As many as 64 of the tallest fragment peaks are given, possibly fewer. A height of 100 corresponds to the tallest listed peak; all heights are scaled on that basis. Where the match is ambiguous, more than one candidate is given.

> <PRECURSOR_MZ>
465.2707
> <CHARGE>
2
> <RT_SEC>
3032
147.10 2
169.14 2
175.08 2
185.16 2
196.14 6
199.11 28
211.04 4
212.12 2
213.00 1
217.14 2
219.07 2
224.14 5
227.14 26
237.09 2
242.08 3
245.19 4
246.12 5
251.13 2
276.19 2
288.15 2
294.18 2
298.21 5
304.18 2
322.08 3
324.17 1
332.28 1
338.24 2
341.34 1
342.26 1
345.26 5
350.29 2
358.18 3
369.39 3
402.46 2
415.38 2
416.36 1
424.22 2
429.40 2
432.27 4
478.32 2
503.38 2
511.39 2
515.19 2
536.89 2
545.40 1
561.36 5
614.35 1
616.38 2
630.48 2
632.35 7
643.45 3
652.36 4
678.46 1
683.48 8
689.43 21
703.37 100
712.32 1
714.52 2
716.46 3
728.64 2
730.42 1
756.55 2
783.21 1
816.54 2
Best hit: LIAAEE[Methyl]AAK
Confidence: 80%
Other candidates: LIAAE[Methyl]EAAK (5%); another sequence or form (15%)
Taxon: Leishmania donovani
Measured neutral mass: 928.527 Da
Peaks accounted for, assuming the first:
432.27  y4
561.36  y5
632.35  y6
703.37  y7
227.14  b2
298.21  b3
369.39  b4
199.11  a2

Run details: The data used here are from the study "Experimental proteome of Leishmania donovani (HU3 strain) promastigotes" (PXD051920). The sample was sourced from Leishmania donovani. Experimental condition: strain: HU3; material: promastigote cells; time: mid-logarithmic growth phase; medium: RPMI with 10% fetal bovine serum and hemin. Peptides were produced with trypsin as the protease. These spectra were measured on LTQ Orbitrap Velos. Low-resolution MS/MS; allow 0.5 m/z on fragment masses.